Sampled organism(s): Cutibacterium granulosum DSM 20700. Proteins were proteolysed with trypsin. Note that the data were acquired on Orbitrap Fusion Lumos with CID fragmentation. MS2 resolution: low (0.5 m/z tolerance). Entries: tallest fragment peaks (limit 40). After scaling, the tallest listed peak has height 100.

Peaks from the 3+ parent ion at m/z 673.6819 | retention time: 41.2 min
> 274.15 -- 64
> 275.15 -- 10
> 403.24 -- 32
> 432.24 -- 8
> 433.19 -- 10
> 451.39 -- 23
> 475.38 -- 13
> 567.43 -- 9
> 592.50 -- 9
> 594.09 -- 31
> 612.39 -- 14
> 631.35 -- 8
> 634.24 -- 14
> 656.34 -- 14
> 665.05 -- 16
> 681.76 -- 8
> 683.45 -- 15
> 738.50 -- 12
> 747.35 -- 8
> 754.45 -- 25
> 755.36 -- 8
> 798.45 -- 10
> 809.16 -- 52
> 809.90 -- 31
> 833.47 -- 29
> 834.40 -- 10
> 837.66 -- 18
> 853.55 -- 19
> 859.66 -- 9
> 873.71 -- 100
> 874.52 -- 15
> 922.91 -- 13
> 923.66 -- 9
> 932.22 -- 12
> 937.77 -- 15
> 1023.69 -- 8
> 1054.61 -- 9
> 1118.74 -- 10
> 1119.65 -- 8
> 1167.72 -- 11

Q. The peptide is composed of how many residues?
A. It has 17 residues.

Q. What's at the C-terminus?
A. Arginine [R].

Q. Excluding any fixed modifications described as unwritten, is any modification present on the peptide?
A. Modifications to report: none.

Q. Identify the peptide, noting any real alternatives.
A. RFEITGEGVENRLDEVR - confident, 99%

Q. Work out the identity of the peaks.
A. 274.15 y2; 403.24 y3; 631.35 y5; 451.39 y7²⁺; 594.09 y10²⁺; 932.22 y16²⁺; 433.19 b3; 833.47 b7; 1118.74 b10; 809.16 b14²⁺; 873.71 b15²⁺; 922.91 b16²⁺ or y16-H2O²⁺; 834.40 b7+i; 1119.65 b10+i

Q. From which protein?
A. Phosphoribosylaminoimidazole-succinocarboxamide synthase (H641_05595, U1FAW0), residues 369 to 385; the same sequence is also encoded elsewhere (other genes: 1).

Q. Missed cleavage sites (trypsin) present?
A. The count is 2, after R1 and R12.